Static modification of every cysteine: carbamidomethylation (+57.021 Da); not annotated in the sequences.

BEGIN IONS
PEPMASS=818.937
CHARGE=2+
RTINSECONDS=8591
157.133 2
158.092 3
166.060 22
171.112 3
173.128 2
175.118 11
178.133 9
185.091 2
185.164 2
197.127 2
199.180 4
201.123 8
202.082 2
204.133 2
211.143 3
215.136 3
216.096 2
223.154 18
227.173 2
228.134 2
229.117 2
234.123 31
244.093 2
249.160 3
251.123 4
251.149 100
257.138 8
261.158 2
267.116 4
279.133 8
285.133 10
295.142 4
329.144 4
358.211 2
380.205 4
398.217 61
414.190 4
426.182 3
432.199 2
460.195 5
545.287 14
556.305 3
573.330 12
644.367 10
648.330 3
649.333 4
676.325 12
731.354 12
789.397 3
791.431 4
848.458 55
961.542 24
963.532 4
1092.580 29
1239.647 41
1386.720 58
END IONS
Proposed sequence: none found
Precursor neutral mass: 1635.859 Da

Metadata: The digest was prepared with trypsin. Source instrument: Q Exactive.